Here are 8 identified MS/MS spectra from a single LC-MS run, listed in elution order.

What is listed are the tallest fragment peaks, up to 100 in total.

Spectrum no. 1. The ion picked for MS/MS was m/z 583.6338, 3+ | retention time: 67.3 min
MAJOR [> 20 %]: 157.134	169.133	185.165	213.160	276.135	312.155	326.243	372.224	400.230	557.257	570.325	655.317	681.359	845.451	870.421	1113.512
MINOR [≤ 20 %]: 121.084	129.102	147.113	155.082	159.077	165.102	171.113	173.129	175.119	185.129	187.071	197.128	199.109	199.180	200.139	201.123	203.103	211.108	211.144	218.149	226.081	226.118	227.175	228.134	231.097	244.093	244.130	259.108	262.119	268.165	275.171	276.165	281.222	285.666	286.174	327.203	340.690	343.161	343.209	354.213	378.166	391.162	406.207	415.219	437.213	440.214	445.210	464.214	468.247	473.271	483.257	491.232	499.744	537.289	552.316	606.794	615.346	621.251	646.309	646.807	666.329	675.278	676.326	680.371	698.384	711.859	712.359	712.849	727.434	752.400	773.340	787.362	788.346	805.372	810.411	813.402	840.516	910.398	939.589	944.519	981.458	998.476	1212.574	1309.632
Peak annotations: [(147.113, "y1+ +K"), (218.149, "y2+ +A"), (275.171, "y3+ +G"), (372.224, "y4+ +P"), (473.271, "y5+ +T"), (570.325, "y6+ +P"), (285.666, "y6++"), (698.384, "y7+ +Q"), (845.451, "y8+ +F"), (944.519, "y9+ +V"), (537.289, "y10++ +E"), (185.129, "b2+ +AI"), (286.174, "b3+ +T"), (415.219, "b4+ +E"), (676.326, "b6+ +FN"), (805.372, "b7+ +E"), (129.102, "y1-H2O+"), (200.139, "y2-H2O+"), (201.123, "y2-NH3+"), (354.213, "y4-H2O+"), (228.134, "y5-H2O++"), (552.316, "y6-H2O+"), (680.371, "y7-H2O+"), (681.359, "y7-NH3+"), (340.690, "y7-H2O++"), (268.165, "b3-H2O+"), (787.362, "b7-H2O+"), (788.346, "b7-NH3+"), (157.134, "a2+"), (226.118, "int(PGA)"), (343.161, "int(NEV)"), (378.166, "int(TEF)"), (391.162, "int(EFN)")]
Possible peptides: {"AITEFNEVFQPTPGAK": 0.99}
Further peaks fit a co-eluting peptide: LVILPVDQGFEHGPAR, charge 3, m/z 583.32; its peaks: y1+ 175.119, b2+ 213.160, b3+ 326.243, y3+ 343.209, y4+ 400.230, y6+ 666.329, y7+ 813.402, y8+ 870.421, y9+ 998.476, y10+ 1113.512, y11+ 1212.574, y12+ 1309.632

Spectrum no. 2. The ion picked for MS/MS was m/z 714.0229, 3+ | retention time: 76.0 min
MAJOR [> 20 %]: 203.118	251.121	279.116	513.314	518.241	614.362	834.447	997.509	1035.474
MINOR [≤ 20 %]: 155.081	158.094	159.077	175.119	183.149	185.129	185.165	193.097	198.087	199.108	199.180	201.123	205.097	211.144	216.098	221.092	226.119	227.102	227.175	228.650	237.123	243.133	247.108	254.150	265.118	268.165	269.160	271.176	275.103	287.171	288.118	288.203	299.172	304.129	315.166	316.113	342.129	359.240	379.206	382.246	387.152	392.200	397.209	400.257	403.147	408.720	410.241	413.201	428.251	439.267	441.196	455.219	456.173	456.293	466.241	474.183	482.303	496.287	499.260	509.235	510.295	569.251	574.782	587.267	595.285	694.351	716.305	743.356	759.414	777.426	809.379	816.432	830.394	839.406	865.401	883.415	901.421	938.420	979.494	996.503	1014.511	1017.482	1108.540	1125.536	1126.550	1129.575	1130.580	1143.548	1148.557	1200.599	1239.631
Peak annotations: [(175.119, "y1+ +R"), (288.203, "y2+ +L"), (359.240, "y3+ +A"), (456.293, "y4+ +P"), (228.650, "y4++"), (513.314, "y5+ +G"), (614.362, "y6+ +T"), (777.426, "y7+ +Y"), (834.447, "y8+ +G"), (997.509, "y9+ +Y"), (499.260, "y9++"), (1126.550, "y10+ +E"), (1239.631, "y11+ +I"), (159.077, "b2+ +GT"), (216.098, "b3+ +G"), (315.166, "b4+ +V"), (428.251, "b5+ +I"), (830.394, "b9+"), (901.421, "b10+ +A"), (1014.511, "b11+ +I"), (1143.548, "b12+ +E"), (158.094, "y1-NH3+"), (271.176, "y2-NH3+"), (439.267, "y4-NH3+"), (496.287, "y5-NH3+"), (299.172, "y6-NH3++"), (759.414, "y7-H2O+"), (816.432, "y8-H2O+"), (408.720, "y8-H2O++"), (979.494, "y9-H2O+"), (1108.540, "y10-H2O+"), (198.087, "b3-H2O+"), (410.241, "b5-H2O+"), (883.415, "b10-H2O+"), (996.503, "b11-H2O+"), (1125.536, "b12-H2O+"), (287.171, "a4+"), (400.257, "a5+"), (226.119, "int(GPA)"), (288.118, "int(SAE)"), (316.113, "int(AED)"), (387.152, "int(AEDA)"), (403.147, "int(SAED)")]
Possible peptides: {"GTGVISAEDAIEYGYTGPALR": 0.99}

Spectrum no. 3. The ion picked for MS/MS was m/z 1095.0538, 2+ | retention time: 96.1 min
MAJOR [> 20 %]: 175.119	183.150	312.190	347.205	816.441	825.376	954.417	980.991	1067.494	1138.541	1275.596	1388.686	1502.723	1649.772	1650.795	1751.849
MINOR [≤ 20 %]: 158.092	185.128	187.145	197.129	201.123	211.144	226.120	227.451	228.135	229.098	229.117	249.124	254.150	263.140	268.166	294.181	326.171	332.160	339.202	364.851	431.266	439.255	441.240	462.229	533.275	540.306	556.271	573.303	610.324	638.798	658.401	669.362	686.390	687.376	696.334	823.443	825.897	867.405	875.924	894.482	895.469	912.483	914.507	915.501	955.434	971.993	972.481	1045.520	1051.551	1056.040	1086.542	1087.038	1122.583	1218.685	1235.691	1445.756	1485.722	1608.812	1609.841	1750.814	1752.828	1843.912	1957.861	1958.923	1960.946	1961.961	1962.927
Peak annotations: [(175.119, "y1+ +R"), (347.205, "y3+ +AT"), (462.229, "y4+ +D"), (533.275, "y5+ +A"), (696.334, "y6+ +Y"), (825.376, "y7+ +E"), (954.417, "y8+ +E"), (1067.494, "y9+ +L"), (1138.541, "y10+ +A"), (1275.596, "y11+ +H"), (1388.686, "y12+ +L"), (1502.723, "y13+ +N"), (1649.772, "y14+ +F"), (1750.814, "y15+ +T"), (875.924, "y15++"), (1960.946, "y17+ +PL"), (980.991, "y17++"), (1045.520, "y18++ +E"), (229.117, "b2+ +VE"), (326.171, "b3+ +P"), (439.255, "b4+ +L"), (540.306, "b5+ +T"), (687.376, "b6+ +F"), (914.507, "b8+ +NL"), (1051.551, "b9+ +H"), (1122.583, "b10+ +A"), (1235.691, "b11+ +L"), (158.092, "y1-NH3+"), (1485.722, "y13-NH3+"), (867.405, "y15-NH3++"), (971.993, "y17-H2O++"), (972.481, "y17-NH3++"), (669.362, "b6-H2O+"), (201.123, "a2+"), (1086.542, "prec-NH3++"), (183.150, "int(PL-CO)"), (185.128, "int(AL)"), (211.144, "int(PL)"), (228.135, "int(NL)"), (249.124, "int(TF)"), (294.181, "int(PLT-H2O)"), (312.190, "int(PLT)"), (573.303, "int(PLTFN)"), (686.390, "int(PLTFNL)"), (1087.038, "prec-NH3++ isotope")]
Possible peptides: {"VEPLTFNLHALEEYADATR": 0.90}

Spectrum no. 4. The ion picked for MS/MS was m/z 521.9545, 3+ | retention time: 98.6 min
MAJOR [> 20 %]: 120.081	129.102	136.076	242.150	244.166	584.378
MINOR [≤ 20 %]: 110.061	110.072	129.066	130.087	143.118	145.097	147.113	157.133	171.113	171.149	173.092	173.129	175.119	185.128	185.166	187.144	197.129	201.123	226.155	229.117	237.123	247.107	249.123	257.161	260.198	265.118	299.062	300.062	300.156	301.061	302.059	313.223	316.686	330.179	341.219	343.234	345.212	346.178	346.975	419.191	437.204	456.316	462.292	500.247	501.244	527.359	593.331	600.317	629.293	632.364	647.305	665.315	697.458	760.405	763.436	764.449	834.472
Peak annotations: [(147.113, "y1+ +K"), (244.166, "y2+ +P"), (343.234, "y3+ +V"), (456.316, "y4+ +L"), (527.359, "y5+ +A"), (584.378, "y6+ +G"), (697.458, "y7+ +L"), (173.092, "b2+ +AT"), (437.204, "b4+ +YT"), (665.315, "b6+ +VE"), (129.102, "y1-H2O+"), (130.087, "y1-NH3+"), (226.155, "y2-H2O+"), (419.191, "b4-H2O+"), (647.305, "b6-H2O+"), (145.097, "a2+"), (129.066, "int(GA)"), (143.118, "int(LG-CO)"), (157.133, "int(AL-CO)"), (171.113, "int(LG)"), (173.129, "int(TV-CO)"), (185.128, "int(AL)"), (197.129, "int(VP)"), (201.123, "int(TV)"), (229.117, "int(VE)"), (237.123, "int(TY-CO)"), (242.150, "int(ALG)"), (247.107, "int(TY-H2O)"), (265.118, "int(TY)"), (341.219, "int(GALV)"), (136.076, "immonium Y")]
Possible peptides: {"ATYTVEMALGALVPK": 0.99}
Further peaks fit a co-eluting peptide: FTVVGGGLAGLMTTIK, charge 3, m/z 522.30; its peaks: b2+ 249.123, y2+ 260.198, y4+ 462.292, y5+ 593.331, y7+ 763.436, y8+ 834.472

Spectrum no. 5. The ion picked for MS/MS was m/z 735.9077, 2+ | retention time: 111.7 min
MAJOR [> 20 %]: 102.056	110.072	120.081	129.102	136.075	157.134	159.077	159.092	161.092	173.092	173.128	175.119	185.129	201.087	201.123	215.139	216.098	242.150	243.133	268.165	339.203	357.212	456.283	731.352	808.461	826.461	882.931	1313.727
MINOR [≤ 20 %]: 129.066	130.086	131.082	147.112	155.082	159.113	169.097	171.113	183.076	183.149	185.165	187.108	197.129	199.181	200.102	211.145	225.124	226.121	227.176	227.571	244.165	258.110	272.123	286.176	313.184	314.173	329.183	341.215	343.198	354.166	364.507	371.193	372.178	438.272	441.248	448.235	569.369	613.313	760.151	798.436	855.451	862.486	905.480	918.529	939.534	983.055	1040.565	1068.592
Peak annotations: [(161.092, "y2+ +AA"), (185.129, "b2+ +AL"), (286.176, "b3+ +T"), (357.212, "b4+ +A"), (456.283, "b5+ +V"), (569.369, "b6+ +L"), (826.461, "b8+ +QE"), (1068.592, "b10+ +LE"), (272.123, "y3-H2O+"), (268.165, "b3-H2O+"), (339.203, "b4-H2O+"), (438.272, "b5-H2O+"), (808.461, "b8-H2O+"), (157.134, "a2+"), (314.173, "int(LEA)"), (341.215, "int(VLQ)"), (354.166, "int(ELE-H2O)"), (371.193, "int(LQE)"), (372.178, "int(ELE)"), (102.056, "immonium E")]
Possible peptides: {"ALTAVLQELELEAA": 0.99}

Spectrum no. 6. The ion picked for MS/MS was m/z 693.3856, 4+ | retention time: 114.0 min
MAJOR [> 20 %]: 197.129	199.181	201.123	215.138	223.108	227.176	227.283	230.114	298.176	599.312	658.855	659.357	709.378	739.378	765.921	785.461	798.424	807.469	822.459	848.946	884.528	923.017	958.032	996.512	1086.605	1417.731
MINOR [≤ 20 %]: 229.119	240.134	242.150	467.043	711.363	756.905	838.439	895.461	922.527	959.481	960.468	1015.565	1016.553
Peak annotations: [(785.461, "y7+"), (884.528, "y8+ +V"), (1015.565, "y9+ +M"), (1086.605, "y10+ +A"), (658.855, "y12++ +TE"), (1417.731, "y13+ +T"), (709.378, "y13++"), (765.921, "y14++ +L"), (822.459, "y15++ +L"), (922.527, "y17++ +SL"), (958.032, "y18++ +A"), (599.312, "b6+"), (756.905, "y14-H2O++"), (739.378, "b8-H2O+"), (838.439, "b9-H2O+"), (996.512, "b11-H2O+"), (197.129, "int(LT-H2O)"), (199.181, "int(LL-CO)"), (201.123, "int(SL)"), (215.138, "int(LT)"), (227.176, "int(LL)"), (230.114, "int(AAS)"), (242.150, "int(LQ)"), (659.357, "y12++ isotope")]
Possible peptides: {"TALQNAASVASLLLTTEAMVAERPKGK": 0.90}

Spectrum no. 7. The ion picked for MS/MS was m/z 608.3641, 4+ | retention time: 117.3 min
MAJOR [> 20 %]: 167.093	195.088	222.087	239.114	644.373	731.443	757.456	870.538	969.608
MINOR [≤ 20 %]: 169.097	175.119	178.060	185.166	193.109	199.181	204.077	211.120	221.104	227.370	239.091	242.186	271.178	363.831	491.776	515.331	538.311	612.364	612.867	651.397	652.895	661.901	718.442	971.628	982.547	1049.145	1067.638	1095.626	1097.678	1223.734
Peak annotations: [(175.119, "y1+ +R"), (515.331, "y4+ +NLL"), (644.373, "y5+ +E"), (757.456, "y6+ +L"), (870.538, "y7+ +L"), (969.608, "y8+ +V"), (731.443, "y19+++"), (239.114, "b2+ +TH"), (271.178, "y2-NH3+"), (221.104, "b2-H2O+"), (211.120, "a2+"), (169.097, "int(PA)"), (242.186, "int(LK)"), (538.311, "int(PAVNR)"), (651.397, "int(PAVNRL)")]
Possible peptides: {"THPAVNRLPFSLKVLLENLLR": 0.90}

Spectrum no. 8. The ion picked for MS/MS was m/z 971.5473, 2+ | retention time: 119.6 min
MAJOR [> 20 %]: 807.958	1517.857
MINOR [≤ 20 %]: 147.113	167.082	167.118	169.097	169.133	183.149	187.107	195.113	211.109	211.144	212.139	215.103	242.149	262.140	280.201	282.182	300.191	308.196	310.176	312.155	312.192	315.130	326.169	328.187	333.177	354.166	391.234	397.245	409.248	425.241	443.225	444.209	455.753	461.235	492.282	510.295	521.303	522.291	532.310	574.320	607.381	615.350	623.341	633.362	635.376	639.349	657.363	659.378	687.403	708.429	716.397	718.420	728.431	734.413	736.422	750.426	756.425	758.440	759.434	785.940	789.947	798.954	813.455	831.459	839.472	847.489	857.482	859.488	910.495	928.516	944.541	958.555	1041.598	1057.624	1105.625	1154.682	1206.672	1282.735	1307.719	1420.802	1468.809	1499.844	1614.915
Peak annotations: [(147.113, "y1+ +K"), (262.140, "y2+ +D"), (333.177, "y3+ +A"), (461.235, "y4+ +Q"), (574.320, "y5+ +I"), (687.403, "y6+ +L"), (758.440, "y7+ +A"), (859.488, "y8+ +T"), (958.555, "y9+ +V"), (1105.625, "y10+ +F"), (1206.672, "y11+ +T"), (1307.719, "y12+ +T"), (1420.802, "y13+ +L"), (1517.857, "y14+ +P"), (759.434, "y14++"), (1614.915, "y15+ +P"), (807.958, "y15++"), (215.103, "b2+ +VD"), (328.187, "b3+ +L"), (425.241, "b4+ +P"), (522.291, "b5+ +P"), (635.376, "b6+ +L"), (736.422, "b7+ +T"), (443.225, "y4-H2O+"), (444.209, "y4-NH3+"), (1499.844, "y14-H2O+"), (750.426, "y14-H2O++"), (798.954, "y15-H2O++"), (310.176, "b3-H2O+"), (718.420, "b7-H2O+"), (187.107, "a2+"), (300.191, "a3+"), (397.245, "a4+"), (607.381, "a6+"), (708.429, "a7+"), (167.118, "int(PP-CO)"), (183.149, "int(LP-CO)"), (195.113, "int(PP)"), (211.144, "int(LP)"), (242.149, "int(IQ)"), (308.196, "int(LPP)"), (312.192, "int(PLT)"), (315.130, "int(QAD)"), (326.169, "int(DLP)"), (510.295, "int(PPLTT)"), (657.363, "int(PPLTTF)"), (659.378, "int(PLTTFV)")]
Possible peptides: {"VDLPPLTTFVTALIQADK": 0.99}

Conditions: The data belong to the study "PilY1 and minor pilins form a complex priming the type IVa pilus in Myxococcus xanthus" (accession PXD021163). The analysed material came from Myxococcus xanthus DK 1622. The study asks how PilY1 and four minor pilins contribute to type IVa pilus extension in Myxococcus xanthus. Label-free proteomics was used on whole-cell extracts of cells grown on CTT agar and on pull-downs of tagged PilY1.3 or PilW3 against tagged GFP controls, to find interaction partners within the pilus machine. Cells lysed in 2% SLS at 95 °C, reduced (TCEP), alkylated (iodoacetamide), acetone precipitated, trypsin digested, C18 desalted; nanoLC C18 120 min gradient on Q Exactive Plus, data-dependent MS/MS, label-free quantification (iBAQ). Sample details: strain: DK1622 derivative. The digesting enzyme was trypsin.